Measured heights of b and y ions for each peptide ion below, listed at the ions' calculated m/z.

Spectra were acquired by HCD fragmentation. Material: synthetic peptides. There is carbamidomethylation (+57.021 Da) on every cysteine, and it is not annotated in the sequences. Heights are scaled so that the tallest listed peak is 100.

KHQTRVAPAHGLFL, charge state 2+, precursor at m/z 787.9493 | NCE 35
266.161 (rel. 9) <b2>,
279.170 (rel. 11) <y2>,
394.220 (rel. 4) <b3>,
411.241 (rel. 8) <b7++>,
459.767 (rel. 6) <b8++>,
495.286 (rel. 7) <b9++>,
540.819 (rel. 2) <y10++>,
563.815 (rel. 29) <b10++>,
586.335 (rel. 13) <y5>,
592.326 (rel. 100) <b11++>,
648.868 (rel. 49) <b12++>,
651.369 (rel. 4) <b5>,
657.372 (rel. 3) <y6>,
722.402 (rel. 15) <b13++>,
723.902 (rel. 8) <y13++>,
750.437 (rel. 4) <b6>,
754.425 (rel. 6) <y7>,
821.474 (rel. 22) <b7>,
989.564 (rel. 28) <b9>,
1126.623 (rel. 8) <b10>,
1181.679 (rel. 5) <y11>,
1183.644 (rel. 2) <b11>,
1309.738 (rel. 8) <y12>

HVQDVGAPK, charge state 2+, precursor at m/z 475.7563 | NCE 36
147.113 (rel. 24) <y1>,
237.135 (rel. 47) <b2>,
244.166 (rel. 100) <y2>,
315.203 (rel. 7) <y3>,
318.659 (rel. 2) <b6++>,
365.193 (rel. 7) <b3>,
372.224 (rel. 11) <y4>,
471.293 (rel. 17) <y5>,
480.220 (rel. 21) <b4>,
579.289 (rel. 6) <b5>,
586.320 (rel. 4) <y6>,
636.310 (rel. 22) <b6>,
707.347 (rel. 16) <b7>,
714.378 (rel. 13) <y7>,
813.446 (rel. 11) <y8>

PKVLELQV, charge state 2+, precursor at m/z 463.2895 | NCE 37
118.086 (rel. 67) <y1>,
219.657 (rel. 2) <b4++>,
226.155 (rel. 100) <b2>,
246.145 (rel. 13) <y2>,
284.179 (rel. 7) <b5++>,
325.223 (rel. 64) <b3>,
340.721 (rel. 12) <b6++>,
359.229 (rel. 2) <y3>,
438.307 (rel. 38) <b4>,
567.350 (rel. 77) <b5>,
680.434 (rel. 35) <b6>,
808.493 (rel. 5) <b7>

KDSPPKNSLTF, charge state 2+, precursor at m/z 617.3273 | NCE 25
166.086 (rel. 21) <y1>,
244.129 (rel. 46) <b2>,
263.137 (rel. 18) <b5++>,
267.134 (rel. 100) <y2>,
331.161 (rel. 58) <b3>,
380.218 (rel. 3) <y3>,
384.206 (rel. 2) <b7++>,
427.722 (rel. 3) <b8++>,
428.214 (rel. 14) <b4>,
452.250 (rel. 7) <y8++>,
467.250 (rel. 4) <y4>,
484.264 (rel. 23) <b9++>,
495.766 (rel. 2) <y9++>,
525.267 (rel. 6) <b5>,
534.788 (rel. 95) <b10++>,
581.293 (rel. 4) <y5>,
653.362 (rel. 18) <b6>,
709.388 (rel. 6) <y6>,
767.405 (rel. 7) <b7>,
806.441 (rel. 24) <y7>,
854.437 (rel. 12) <b8>,
903.493 (rel. 81) <y8>,
967.521 (rel. 93) <b9>,
990.525 (rel. 99) <y9>,
1068.568 (rel. 11) <b10>,
1105.552 (rel. 58) <y10>

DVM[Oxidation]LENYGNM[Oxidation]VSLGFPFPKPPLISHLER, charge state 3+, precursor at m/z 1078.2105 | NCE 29
175.119 (rel. 31) <y1>,
215.103 (rel. 17) <b2>,
362.138 (rel. 100) <b3>,
475.222 (rel. 12) <b4>,
531.309 (rel. 35) <y9++>,
604.265 (rel. 13) <b5>,
641.337 (rel. 13) <y5>,
643.883 (rel. 12) <y11++>,
765.943 (rel. 40) <y13++>,
839.477 (rel. 10) <y14++>,
867.988 (rel. 39) <y15++>,
881.371 (rel. 19) <b7>,
968.046 (rel. 35) <y17++>,
1017.580 (rel. 22) <y18++>,
1061.610 (rel. 61) <y9>,
1176.630 (rel. 86) <y21++>,
1258.162 (rel. 48) <y22++>,
1315.183 (rel. 58) <y23++>,
1379.705 (rel. 39) <y24++>,
1408.693 (rel. 22) <b25++>,
1436.247 (rel. 16) <y25++>,
1530.879 (rel. 17) <y13>

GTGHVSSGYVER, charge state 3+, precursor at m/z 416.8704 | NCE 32
159.076 (rel. 9) <b2>,
175.119 (rel. 45) <y1>,
202.119 (rel. 6) <y3++>,
283.650 (rel. 6) <y4++>,
304.162 (rel. 54) <y2>,
312.161 (rel. 1) <y5++>,
353.157 (rel. 8) <b4>,
403.230 (rel. 100) <y3>,
452.225 (rel. 10) <b5>,
539.257 (rel. 5) <b6>,
566.293 (rel. 21) <y4>,
623.315 (rel. 24) <y5>,
626.289 (rel. 6) <b7>,
683.311 (rel. 14) <b8>,
710.347 (rel. 11) <y6>,
797.379 (rel. 17) <y7>,
846.374 (rel. 6) <b9>,
896.447 (rel. 11) <y8>

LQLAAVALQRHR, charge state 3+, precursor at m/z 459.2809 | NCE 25
175.119 (rel. 2) <y1>,
242.150 (rel. 17) <b2>,
312.178 (rel. 1) <y2>,
355.234 (rel. 2) <b3>,
390.733 (rel. 1) <y6++>,
426.271 (rel. 1) <b4>,
440.267 (rel. 3) <y7++>,
475.786 (rel. 7) <y8++>,
511.304 (rel. 28) <y9++>,
567.846 (rel. 100) <y10++>,
631.876 (rel. 18) <y11++>

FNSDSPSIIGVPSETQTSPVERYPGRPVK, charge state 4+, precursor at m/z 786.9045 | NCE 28
147.113 (rel. 1) <y1>,
262.119 (rel. 8) <b2>,
343.234 (rel. 1) <y3>,
349.151 (rel. 1) <b3>,
464.178 (rel. 1) <b4>,
551.210 (rel. 2) <b5>,
648.262 (rel. 1) <b6>,
649.372 (rel. 3) <y11++>,
676.688 (rel. 81) <y18+++>,
692.888 (rel. 4) <y12++>,
709.711 (rel. 3) <y19+++>,
735.294 (rel. 4) <b7>,
743.412 (rel. 8) <y13++>,
807.442 (rel. 6) <y14++>,
848.378 (rel. 12) <b8>,
857.965 (rel. 10) <y15++>,
894.480 (rel. 1) <y25+++>,
922.487 (rel. 5) <y16++>,
961.463 (rel. 2) <b9>,
966.003 (rel. 8) <y17++>,
1014.529 (rel. 100) <y18++>,
1018.484 (rel. 16) <b10>,
1064.063 (rel. 3) <y19++>,
1092.574 (rel. 15) <y20++>,
1117.552 (rel. 6) <b11>,
1149.116 (rel. 4) <y21++>

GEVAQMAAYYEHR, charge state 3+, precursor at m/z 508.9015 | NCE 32
175.119 (rel. 32) <y1>,
187.071 (rel. 94) <b2>,
286.140 (rel. 20) <b3>,
302.646 (rel. 2) <y4++>,
312.178 (rel. 44) <y2>,
384.177 (rel. 17) <y5++>,
419.696 (rel. 14) <y6++>,
441.220 (rel. 22) <y3>,
455.214 (rel. 17) <y7++>,
520.735 (rel. 13) <y8++>,
584.764 (rel. 10) <y9++>,
604.284 (rel. 66) <y4>,
620.282 (rel. 21) <y10++>,
669.817 (rel. 10) <y11++>,
767.347 (rel. 69) <y5>,
838.384 (rel. 85) <y6>,
909.421 (rel. 100) <y7>,
1040.462 (rel. 77) <y8>,
1168.520 (rel. 6) <y9>

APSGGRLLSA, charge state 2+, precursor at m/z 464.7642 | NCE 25
169.097 (rel. 13) <b2>,
177.087 (rel. 9) <y2>,
256.129 (rel. 3) <b3>,
290.171 (rel. 1) <y3>,
313.151 (rel. 1) <b4>,
320.182 (rel. 1) <b7++>,
376.724 (rel. 5) <b8++>,
380.719 (rel. 3) <y8++>,
420.240 (rel. 9) <b9++>,
429.246 (rel. 100) <y9++>,
526.273 (rel. 1) <b6>,
559.356 (rel. 1) <y5>,
616.378 (rel. 2) <y6>,
639.357 (rel. 1) <b7>,
673.399 (rel. 11) <y7>,
752.441 (rel. 7) <b8>,
760.431 (rel. 44) <y8>,
839.473 (rel. 1) <b9>,
857.484 (rel. 4) <y9>

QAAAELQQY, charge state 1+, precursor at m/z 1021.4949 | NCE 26
182.081 (rel. 10) <y1>,
200.103 (rel. 13) <b2>,
271.140 (rel. 14) <b3>,
310.140 (rel. 37) <y2>,
342.177 (rel. 14) <b4>,
438.198 (rel. 33) <y3>,
471.220 (rel. 65) <b5>,
551.282 (rel. 26) <y4>,
584.304 (rel. 100) <b6>,
680.325 (rel. 15) <y5>,
712.362 (rel. 94) <b7>,
751.362 (rel. 20) <y6>,
822.399 (rel. 47) <y7>,
840.421 (rel. 60) <b8>

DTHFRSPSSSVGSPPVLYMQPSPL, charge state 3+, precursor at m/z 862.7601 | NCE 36
132.102 (rel. 3) <y1>,
217.082 (rel. 4) <b2>,
229.155 (rel. 100) <y2>,
316.187 (rel. 7) <y3>,
354.141 (rel. 2) <b3>,
413.239 (rel. 12) <y4>,
508.233 (rel. 2) <b9++>,
551.749 (rel. 3) <b10++>,
629.794 (rel. 4) <b12++>,
673.310 (rel. 5) <b13++>,
721.837 (rel. 6) <b14++>,
744.342 (rel. 3) <b6>,
770.363 (rel. 7) <b15++>,
819.897 (rel. 15) <b16++>,
876.439 (rel. 8) <b17++>,
957.971 (rel. 6) <b18++>,
1102.491 (rel. 3) <b10>,
1345.613 (rel. 8) <b13>

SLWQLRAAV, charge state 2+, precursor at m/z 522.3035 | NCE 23
118.086 (rel. 7) <y1>,
189.123 (rel. 5) <y2>,
201.123 (rel. 27) <b2>,
260.160 (rel. 3) <y3>,
387.203 (rel. 12) <b3>,
392.727 (rel. 4) <b6++>,
416.262 (rel. 18) <y4>,
422.245 (rel. 100) <y7++>,
428.245 (rel. 12) <b7++>,
463.764 (rel. 15) <b8++>,
478.787 (rel. 3) <y8++>,
515.261 (rel. 6) <b4>,
529.346 (rel. 35) <y5>,
628.345 (rel. 3) <b5>,
657.404 (rel. 50) <y6>,
784.446 (rel. 9) <b6>,
843.484 (rel. 74) <y7>,
855.484 (rel. 9) <b7>,
926.521 (rel. 12) <b8>